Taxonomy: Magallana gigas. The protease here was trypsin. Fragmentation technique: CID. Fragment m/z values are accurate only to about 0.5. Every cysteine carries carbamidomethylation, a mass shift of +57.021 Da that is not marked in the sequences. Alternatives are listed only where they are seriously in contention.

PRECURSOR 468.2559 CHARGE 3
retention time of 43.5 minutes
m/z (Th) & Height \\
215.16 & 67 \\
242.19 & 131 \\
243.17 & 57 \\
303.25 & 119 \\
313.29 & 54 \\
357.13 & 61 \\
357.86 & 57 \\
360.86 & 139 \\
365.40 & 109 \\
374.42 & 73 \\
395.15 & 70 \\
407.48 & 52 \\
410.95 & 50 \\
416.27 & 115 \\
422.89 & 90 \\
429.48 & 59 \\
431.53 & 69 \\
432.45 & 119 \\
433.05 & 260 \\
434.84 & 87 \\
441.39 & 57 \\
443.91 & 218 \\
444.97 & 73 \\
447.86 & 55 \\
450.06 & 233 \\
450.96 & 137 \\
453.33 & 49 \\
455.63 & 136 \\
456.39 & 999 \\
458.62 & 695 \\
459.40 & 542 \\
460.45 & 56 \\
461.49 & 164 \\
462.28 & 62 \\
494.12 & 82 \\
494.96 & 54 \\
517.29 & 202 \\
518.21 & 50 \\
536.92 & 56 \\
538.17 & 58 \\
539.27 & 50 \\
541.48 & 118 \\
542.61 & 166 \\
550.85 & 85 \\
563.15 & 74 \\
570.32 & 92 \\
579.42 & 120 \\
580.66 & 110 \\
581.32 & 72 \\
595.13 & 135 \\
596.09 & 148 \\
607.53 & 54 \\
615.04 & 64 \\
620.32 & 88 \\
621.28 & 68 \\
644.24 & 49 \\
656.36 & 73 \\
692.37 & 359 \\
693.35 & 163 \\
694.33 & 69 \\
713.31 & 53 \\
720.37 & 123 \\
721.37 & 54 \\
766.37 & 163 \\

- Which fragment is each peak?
  303.25,y2 +QR
416.27,y3 +L
517.29,y4 +T
374.42,y6++ +TE
357.13,b3 +VKE
541.48,b5 +AL
656.36,b6 +D
443.91,b8++ +TE
550.85,b10++ +TL
615.04,b11++ +Q
434.84,b8-H2O++
518.21,y4 iso1

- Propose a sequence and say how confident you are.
  VKEALDTETLQR [near certain, 99%]

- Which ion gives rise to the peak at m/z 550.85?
  The peak at m/z 550.85 comes from b10++, that is, the first 10 residues (VKEALDTETL), charge 2+.